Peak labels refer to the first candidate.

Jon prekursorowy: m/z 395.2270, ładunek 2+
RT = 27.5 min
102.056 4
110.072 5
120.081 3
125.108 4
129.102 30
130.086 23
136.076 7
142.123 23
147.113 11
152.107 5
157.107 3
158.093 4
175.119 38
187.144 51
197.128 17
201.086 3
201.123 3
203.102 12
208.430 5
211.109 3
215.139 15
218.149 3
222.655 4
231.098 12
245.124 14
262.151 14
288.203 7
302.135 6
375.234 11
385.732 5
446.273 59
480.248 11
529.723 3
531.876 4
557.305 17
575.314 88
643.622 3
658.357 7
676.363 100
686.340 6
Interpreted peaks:
| m/z | ion |
|---|---|
| 175.119 | y1 |
| 262.151 | y2 |
| 375.234 | y3 |
| 446.273 | y4 |
| 575.314 | y5 |
| 676.363 | y6 |
| 215.139 | b2 |
| 157.107 | y1-H2O |
| 158.093 | y1-NH3 |
| 245.124 | y2-NH3 |
| 557.305 | y5-H2O |
| 658.357 | y6-H2O |
| 197.128 | b2-H2O |
| 187.144 | a2 |
| 201.086 | EA internal |
| 201.123 | LS internal |
| 203.102 | TE-CO internal |
| 231.098 | TE internal |
| 302.135 | TEA internal |
| 102.056 | Imm-E |
Match: ITEALSR, 99%
PTMs: none; Chemical formula: C33H60N10O12; Mass error: +0.3 ppm; Intensity explained: 74%; Bond coverage: 6 of 6; Source protein: D-2-hydroxyglutarate dehydrogenase, mitochondrial (D2HGDH, Q8N465); Protein positions: 389-395; Taxon: Homo sapiens; Residues the ladder does not order: none

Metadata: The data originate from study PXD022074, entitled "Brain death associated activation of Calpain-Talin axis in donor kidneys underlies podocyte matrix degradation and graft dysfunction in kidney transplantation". The sample analysed here came from Homo sapiens. Conditions of this sample: run type: fraction series; material: kidney cortex biopsy, pooled; fraction: gel slice 14. Proteolysis: trypsin. Note that the instrument was Q Exactive HF.